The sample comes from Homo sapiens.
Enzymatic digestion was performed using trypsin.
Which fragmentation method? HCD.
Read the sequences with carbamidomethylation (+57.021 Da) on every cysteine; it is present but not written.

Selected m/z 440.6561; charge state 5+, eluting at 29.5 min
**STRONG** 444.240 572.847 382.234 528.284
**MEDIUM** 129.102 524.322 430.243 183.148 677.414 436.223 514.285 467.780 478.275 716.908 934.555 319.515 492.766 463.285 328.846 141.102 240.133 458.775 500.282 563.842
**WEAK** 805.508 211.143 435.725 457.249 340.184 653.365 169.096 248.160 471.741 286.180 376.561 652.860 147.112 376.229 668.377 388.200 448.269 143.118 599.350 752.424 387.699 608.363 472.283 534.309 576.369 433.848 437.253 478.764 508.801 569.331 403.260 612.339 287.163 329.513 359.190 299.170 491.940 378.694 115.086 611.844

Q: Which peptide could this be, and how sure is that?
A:
1) CKVSNKGLPAPIEKTISKTK (confidence 99%)

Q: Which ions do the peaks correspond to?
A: 129.102 y1-H2O | 141.102 int. PA-CO | 147.112 y1 | 169.096 int. PA | 183.148 int. LP-CO | 211.143 int. LP | 248.160 y2 | 328.846 b9+++ | 340.184 int. PIE | 359.190 b6++ | 378.694 b7-H2O++ | 382.234 y10+++ | 387.699 b7++ | 388.200 b3 | 403.260 y7++ | 435.725 b8-NH3++ | 437.253 p-NH3^5 | 444.240 b8++ | 458.775 y8-H2O++ | 463.285 y4 | 467.780 y8++ | 492.766 b9++ | 524.322 y9++ | 528.284 b10++ | 563.842 y10-H2O++ | 569.331 int. PIEKT | 572.847 y10++ | 576.369 y5 | 608.363 y11++ | 677.414 y6 | 805.508 y7 | 934.555 y8